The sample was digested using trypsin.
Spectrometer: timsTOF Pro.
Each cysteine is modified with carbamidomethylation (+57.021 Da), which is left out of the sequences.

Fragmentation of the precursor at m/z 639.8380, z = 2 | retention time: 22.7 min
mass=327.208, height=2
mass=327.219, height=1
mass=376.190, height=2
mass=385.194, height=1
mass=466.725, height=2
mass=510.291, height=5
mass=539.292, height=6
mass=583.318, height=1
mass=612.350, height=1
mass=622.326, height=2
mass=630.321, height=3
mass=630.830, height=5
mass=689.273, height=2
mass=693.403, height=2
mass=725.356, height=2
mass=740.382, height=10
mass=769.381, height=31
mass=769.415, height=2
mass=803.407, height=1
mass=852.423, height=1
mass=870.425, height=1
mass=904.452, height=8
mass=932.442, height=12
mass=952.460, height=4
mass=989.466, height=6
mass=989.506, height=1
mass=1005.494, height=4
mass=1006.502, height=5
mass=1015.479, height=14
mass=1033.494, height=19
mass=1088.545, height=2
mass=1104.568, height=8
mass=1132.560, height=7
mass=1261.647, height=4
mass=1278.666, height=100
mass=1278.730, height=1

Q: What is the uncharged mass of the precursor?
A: The m/z less the proton mass (1.00728), all multiplied by 2, is 1277.661 Da.

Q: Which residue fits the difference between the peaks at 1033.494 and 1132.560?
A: The peaks are 99.066 apart, matching valine (V) with residue mass 99.068.

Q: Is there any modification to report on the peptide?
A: No, none to report.

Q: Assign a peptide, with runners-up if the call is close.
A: GLRPDTEYTVK
ID confidence: 99%
Competing matches: none close

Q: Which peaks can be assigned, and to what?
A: 376.190 [b7-H2O++] | 385.194 [b7++] | 466.725 [b8++] | 510.291 [y4] | 539.292 [b5] | 622.326 [b6-H2O] | 630.830 [parent-H2O++] | 740.382 [y6] | 769.381 [b7] | 904.452 [a8] | 932.442 [b8] | 952.460 [y8] | 1005.494 [a9] | 1015.479 [b9-H2O] | 1033.494 [b9] | 1104.568 [a10] | 1132.560 [b10] | 1278.666 [parent]